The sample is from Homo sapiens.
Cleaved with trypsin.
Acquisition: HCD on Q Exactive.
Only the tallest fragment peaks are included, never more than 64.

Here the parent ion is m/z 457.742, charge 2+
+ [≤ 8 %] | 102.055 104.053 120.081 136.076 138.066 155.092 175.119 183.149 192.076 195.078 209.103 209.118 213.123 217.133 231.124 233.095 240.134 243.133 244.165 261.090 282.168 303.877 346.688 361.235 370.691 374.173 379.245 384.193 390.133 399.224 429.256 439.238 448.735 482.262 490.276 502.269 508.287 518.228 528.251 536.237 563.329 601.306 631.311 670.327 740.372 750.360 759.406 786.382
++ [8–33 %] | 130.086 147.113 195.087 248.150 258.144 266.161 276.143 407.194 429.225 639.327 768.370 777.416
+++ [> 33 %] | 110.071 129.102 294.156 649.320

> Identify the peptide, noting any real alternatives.
1) HKLEMEK (prob. 99%)

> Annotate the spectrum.
110.07 is imm. H; 129.10 is y1-H2O; 649.32 is y5; 147.11 is y1; 777.42 is y6; 130.09 is y1-NH3; 266.16 is b2; 407.19 is y3; 768.37 is b6; 258.14 is y2-H2O; 248.15 is b2-H2O; 639.33 is b5; 102.06 is imm. E; 361.24 is b3-H2O; 508.29 is b4; 631.31 is y5-H2O; 536.24 is y4; 243.13 is int. LE; 448.74 is prec-H2O++; 261.09 is int. EM; 518.23 is y4-H2O; 379.25 is b3; 490.28 is b4-H2O; 374.17 is int. LEM; 750.36 is b6-H2O; 104.05 is imm. M; 740.37 is a6; 502.27 is int. KLEM; 759.41 is y6-H2O; 233.10 is int. EM-CO; 390.13 is int. EME

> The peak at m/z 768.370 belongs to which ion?
That peak, m/z 768.370, is b6: the first 6 residues (HKLEME), charge 1+.

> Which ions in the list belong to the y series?
y1, y3, y4, y5 and y6.